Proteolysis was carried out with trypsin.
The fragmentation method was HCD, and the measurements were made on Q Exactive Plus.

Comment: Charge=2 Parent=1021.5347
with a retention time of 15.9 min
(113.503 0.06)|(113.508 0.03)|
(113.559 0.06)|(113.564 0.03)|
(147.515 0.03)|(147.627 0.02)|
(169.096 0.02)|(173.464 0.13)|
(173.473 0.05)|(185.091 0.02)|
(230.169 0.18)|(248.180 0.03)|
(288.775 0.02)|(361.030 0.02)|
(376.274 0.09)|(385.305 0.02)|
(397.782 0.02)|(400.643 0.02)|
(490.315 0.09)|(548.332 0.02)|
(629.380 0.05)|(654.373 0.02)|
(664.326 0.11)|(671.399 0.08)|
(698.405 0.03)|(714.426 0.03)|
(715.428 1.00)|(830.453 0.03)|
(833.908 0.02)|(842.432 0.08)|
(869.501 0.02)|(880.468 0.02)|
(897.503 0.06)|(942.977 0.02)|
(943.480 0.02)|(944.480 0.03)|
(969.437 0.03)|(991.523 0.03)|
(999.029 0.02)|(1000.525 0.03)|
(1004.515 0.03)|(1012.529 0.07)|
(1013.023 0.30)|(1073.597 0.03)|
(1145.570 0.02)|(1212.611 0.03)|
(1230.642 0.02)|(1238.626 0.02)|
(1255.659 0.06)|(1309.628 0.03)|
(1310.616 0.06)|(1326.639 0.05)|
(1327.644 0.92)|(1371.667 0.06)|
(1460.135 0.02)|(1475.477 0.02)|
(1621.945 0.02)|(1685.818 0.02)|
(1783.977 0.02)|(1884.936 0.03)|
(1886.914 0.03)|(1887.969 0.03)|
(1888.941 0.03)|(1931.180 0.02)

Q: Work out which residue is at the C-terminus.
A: Lysine (K)

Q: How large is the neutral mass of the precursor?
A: Using (m/z − 1.00728) × 2, the mass is 2041.055 Da.

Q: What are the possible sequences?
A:
#1 [TMT6plex]-EGVRPEWEDPQNK[TMT6plex] | 0.99

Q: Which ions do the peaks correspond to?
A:
y4	715.428
b9	1327.644
parent-NH3++	1013.023
cleaved tag	230.169
b9++	664.326
y2	490.315
y1	376.274
b4	671.399
y12++	842.432
parent-H2O++	1012.529
y9	1371.667
b6	897.503
b9-NH3	1310.616
b8	1212.611
y5	830.453
b9-H2O	1309.628
y4-NH3	698.405
b4-NH3	654.373
b6-NH3	880.468
y7	1145.570
b12++	833.908
a6	869.501